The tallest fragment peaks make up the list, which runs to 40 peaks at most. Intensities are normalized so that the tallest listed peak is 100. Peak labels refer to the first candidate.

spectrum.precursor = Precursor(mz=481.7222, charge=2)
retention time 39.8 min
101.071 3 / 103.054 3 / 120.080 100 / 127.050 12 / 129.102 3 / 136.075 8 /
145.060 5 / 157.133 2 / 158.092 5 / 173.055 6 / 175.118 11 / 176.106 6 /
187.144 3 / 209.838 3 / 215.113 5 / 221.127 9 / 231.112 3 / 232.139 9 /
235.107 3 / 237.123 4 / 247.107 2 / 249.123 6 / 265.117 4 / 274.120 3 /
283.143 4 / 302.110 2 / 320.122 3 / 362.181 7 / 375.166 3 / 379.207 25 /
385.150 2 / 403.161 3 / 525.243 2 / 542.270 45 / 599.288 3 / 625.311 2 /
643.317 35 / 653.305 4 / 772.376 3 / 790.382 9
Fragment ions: 175.12 [y(1)]; 232.14 [y(2)]; 379.21 [y(3)]; 542.27 [y(4)]; 643.32 [y(5)]; 790.38 [y(6)]; 173.06 [b(2)]; 320.12 [b(3)]; 158.09 [y(1)-NH3]; 215.11 [y(2)-NH3]; 362.18 [y(3)-NH3]; 525.24 [y(4)-NH3]; 625.31 [y(5)-H2O]; 772.38 [y(6)-H2O]; 302.11 [b(3)-H2O]; 403.16 [b(4)-H2O]; 145.06 [a(2)]; 221.13 [int. FT-CO]; 231.11 [int. FT-H2O]; 237.12 [int. TY-CO]; 247.11 [int. TY-H2O]; 249.12 [int. FT]; 265.12 [int. TY]; 120.08 [imm(F)]; 136.08 [imm(Y)]
Peptide call: GDFTYFGR
Confidence: 0.99
PTMs: none
Monoisotopic mass: 961.4294 Da
Precursor error: +0.5 ppm
Backbone bonds with an ion: 6 of 7
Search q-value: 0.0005
Observed mass: 961.430 Da
Residues the ladder does not order: G1-D2

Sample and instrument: The digest was prepared with trypsin. The instrument used was Q Exactive HF-X.